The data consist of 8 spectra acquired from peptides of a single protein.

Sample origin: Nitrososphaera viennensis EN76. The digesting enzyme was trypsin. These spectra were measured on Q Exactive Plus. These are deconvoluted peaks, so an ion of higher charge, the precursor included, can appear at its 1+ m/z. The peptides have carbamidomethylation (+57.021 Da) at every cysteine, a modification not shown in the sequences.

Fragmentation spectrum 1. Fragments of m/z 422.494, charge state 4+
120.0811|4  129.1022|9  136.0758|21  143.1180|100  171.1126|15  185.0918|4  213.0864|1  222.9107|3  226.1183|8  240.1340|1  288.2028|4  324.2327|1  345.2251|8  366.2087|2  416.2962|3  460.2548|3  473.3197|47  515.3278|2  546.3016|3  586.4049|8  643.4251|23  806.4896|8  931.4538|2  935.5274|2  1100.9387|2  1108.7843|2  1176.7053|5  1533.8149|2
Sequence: GIDPQKLEYGIGIRK (99%)
Peak annotations: 416.2962 y3, 473.3197 y4, 586.4049 y5, 643.4251 y6, 806.4896 y7, 935.5274 y8, 1176.7053 y10, 171.1126 b2, 129.1022 y1-H2O, 143.1180 a2, 185.0918 internal DP-CO, 213.0864 internal DP, 226.1183 internal PQ, 136.0758 immonium Y

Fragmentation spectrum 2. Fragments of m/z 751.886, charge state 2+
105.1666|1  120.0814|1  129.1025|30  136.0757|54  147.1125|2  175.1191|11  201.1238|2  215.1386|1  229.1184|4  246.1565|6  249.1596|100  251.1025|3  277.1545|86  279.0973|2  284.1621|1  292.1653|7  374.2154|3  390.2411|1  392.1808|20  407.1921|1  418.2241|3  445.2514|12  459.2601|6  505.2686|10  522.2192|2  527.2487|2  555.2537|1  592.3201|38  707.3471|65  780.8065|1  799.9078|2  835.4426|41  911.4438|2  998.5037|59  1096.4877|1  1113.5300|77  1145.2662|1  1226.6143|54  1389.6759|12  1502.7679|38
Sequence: LYIDYKDFAQAR (99%)
Peak annotations: 175.1191 y1, 246.1565 y2, 374.2154 y3, 445.2514 y4, 592.3201 y5, 707.3471 y6, 835.4426 y7, 418.2241 y7(2+), 998.5037 y8, 1113.5300 y9, 1226.6143 y10, 1389.6759 y11, 277.1545 b2, 390.2411 b3, 505.2686 b4, 911.4438 b7, 249.1596 a2, 1502.7679 p, 201.1238 internal ID-CO, 229.1184 internal ID, 251.1025 internal DY-CO, 279.0973 internal DY, 292.1653 internal YK, 392.1808 internal YID, 407.1921 internal DYK, 522.2192 internal DYKD, 120.0814 immonium F, 136.0757 immonium Y

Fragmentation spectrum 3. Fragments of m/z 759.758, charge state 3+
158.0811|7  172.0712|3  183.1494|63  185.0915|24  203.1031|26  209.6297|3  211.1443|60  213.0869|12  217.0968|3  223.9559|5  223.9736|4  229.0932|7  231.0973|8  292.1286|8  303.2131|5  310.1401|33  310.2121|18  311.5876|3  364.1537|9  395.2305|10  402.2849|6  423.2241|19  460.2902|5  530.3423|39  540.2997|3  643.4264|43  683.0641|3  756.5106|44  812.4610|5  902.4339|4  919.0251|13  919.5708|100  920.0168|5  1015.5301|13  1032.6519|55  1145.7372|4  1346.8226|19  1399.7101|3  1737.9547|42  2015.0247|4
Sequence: ETPLVNGGYSNLLYLIQVRK (99%)
Peak annotations: 303.2131 y2, 402.2849 y3, 530.3423 y4, 643.4264 y5, 756.5106 y6, 919.5708 y7, 460.2902 y7(2+), 1032.6519 y8, 1145.7372 y9, 1346.8226 y11, 812.4610 y14(2+), 1737.9547 y15, 919.0251 y16(2+), 683.0641 y18(3+), 231.0973 b2, 540.2997 b5, 213.0869 b2-H2O, 310.1401 b3-H2O, 423.2241 b4-H2O, 203.1031 a2, 172.0712 internal NG, 183.1494 internal PL-CO, 211.1443 internal PL, 229.0932 internal NGG, 310.2121 internal PLV

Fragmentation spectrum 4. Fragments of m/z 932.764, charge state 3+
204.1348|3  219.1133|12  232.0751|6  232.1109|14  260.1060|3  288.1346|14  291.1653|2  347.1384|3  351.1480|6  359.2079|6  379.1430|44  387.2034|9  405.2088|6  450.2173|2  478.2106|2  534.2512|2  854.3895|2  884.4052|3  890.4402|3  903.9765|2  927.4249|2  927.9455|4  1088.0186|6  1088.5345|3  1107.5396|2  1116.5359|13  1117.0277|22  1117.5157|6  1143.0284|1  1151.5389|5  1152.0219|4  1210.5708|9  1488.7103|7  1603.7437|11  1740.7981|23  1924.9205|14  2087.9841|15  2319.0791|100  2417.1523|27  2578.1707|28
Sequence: FACVSGSYALHDNANWIRAEENSGK (99%)
Peak annotations: 204.1348 y2, 291.1653 y3, 405.2088 y4, 534.2512 y5, 890.4402 y8, 1488.7103 y13, 1603.7437 y14, 1740.7981 y15, 1924.9205 y17, 2087.9841 y18, 1088.0186 y19(2+), 1116.5359 y20(2+), 2319.0791 y21, 2578.1707 y23, 219.1133 b2, 379.1430 b3, 478.2106 b4, 387.2034 y4-H2O, 1151.5389 y21-NH3(2+), 351.1480 a3, 450.2173 a4, 232.0751 internal AC, 232.1109 internal CV-CO, 260.1060 internal CV, 347.1384 internal CVS, 1117.0277 y20(2+) isotope

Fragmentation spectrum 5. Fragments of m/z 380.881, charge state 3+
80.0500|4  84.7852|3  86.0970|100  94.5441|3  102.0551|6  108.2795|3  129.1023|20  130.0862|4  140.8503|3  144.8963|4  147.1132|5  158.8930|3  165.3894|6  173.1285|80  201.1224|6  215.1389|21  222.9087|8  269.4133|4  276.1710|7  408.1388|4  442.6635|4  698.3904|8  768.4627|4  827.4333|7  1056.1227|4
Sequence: SLLEFEFKK (98%)
Peak annotations: 147.1132 y1, 698.3904 y5, 827.4333 y6, 201.1224 b2, 129.1023 y1-H2O, 130.0862 y1-NH3, 173.1285 a2, 276.1710 internal FK, 86.0970 immonium L/I, 102.0551 immonium E

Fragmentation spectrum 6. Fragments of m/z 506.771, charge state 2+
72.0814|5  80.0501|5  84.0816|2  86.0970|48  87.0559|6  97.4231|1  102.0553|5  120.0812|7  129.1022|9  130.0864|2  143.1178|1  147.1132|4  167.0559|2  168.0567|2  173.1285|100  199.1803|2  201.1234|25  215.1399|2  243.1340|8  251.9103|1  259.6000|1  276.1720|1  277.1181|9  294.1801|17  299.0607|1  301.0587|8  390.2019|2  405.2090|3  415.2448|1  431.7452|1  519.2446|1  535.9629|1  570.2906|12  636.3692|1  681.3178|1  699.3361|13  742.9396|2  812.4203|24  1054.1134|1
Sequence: SLLEFEFK (99%)
Peak annotations: 147.1132 y1, 294.1801 y2, 570.2906 y4, 699.3361 y5, 812.4203 y6, 201.1234 b2, 129.1022 y1-H2O, 130.0864 y1-NH3, 276.1720 y2-H2O, 405.2090 y3-H2O, 173.1285 a2, 215.1399 internal LE-CO, 243.1340 internal LE, 277.1181 internal EF, 390.2019 internal LEF, 519.2446 internal LEFE, 84.0816 immonium K-NH3, 86.0970 immonium L/I, 102.0553 immonium E, 120.0812 immonium F

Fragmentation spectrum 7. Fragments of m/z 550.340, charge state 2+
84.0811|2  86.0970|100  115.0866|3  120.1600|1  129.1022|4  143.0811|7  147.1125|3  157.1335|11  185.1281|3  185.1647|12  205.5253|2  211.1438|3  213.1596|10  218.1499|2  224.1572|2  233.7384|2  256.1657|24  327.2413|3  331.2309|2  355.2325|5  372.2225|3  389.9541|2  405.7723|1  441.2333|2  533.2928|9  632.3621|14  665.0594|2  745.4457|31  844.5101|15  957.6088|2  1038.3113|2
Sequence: AAIVIVSDIAK (99%)
Peak annotations: 147.1125 y1, 218.1499 y2, 331.2309 y3, 533.2928 y5, 632.3621 y6, 745.4457 y7, 844.5101 y8, 143.0811 b2, 256.1657 b3, 355.2325 b4, 129.1022 y1-H2O, 115.0866 a2, 327.2413 a4, 157.1335 internal AI-CO, 185.1281 internal AI, 185.1647 internal IV-CO, 213.1596 internal IV, 84.0811 immonium K-NH3, 86.0970 immonium L/I

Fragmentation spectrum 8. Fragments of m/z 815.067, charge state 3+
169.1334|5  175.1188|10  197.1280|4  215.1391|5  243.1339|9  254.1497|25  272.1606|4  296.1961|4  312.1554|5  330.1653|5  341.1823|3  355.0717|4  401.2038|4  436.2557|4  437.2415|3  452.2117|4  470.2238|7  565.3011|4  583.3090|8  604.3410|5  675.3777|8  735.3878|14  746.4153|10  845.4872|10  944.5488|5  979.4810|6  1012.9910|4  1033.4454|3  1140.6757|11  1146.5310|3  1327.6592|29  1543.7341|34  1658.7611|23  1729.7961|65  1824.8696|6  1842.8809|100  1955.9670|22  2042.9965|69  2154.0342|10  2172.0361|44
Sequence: GTIESILADTDFMKADEQFRR (99%)
Peak annotations: 175.1188 y1, 735.3878 y5, 1327.6592 y10, 1543.7341 y12, 1658.7611 y13, 1729.7961 y14, 1842.8809 y15, 1955.9670 y16, 2042.9965 y17, 2172.0361 y18, 272.1606 b3, 401.2038 b4, 1824.8696 y15-H2O, 1012.9910 y17-H2O(2+), 2154.0342 y18-H2O, 254.1497 b3-H2O, 470.2238 b5-H2O, 583.3090 b6-H2O, 197.1280 internal TI-H2O, 215.1391 internal TI, 243.1339 internal IE, 312.1554 internal IES-H2O, 330.1653 internal IES

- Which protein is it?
  Putative hydroxymethylglutaryl-CoA synthase (hcs, A0A060HLX3).

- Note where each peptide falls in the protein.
  LYIDYKDFAQAR (20-31), GIDPQKLEYGIGIRK (32-46), FACVSGSYALHDNANWIRAEENSGK (122-146), AAIVIVSDIAK (147-157), ETPLVNGGYSNLLYLIQVRK (208-227), GTIESILADTDFMKADEQFRR (304-324), SLLEFEFK (364-371), SLLEFEFKK (364-372).

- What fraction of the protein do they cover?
  Sequence coverage is 24% (113 of 470 residues).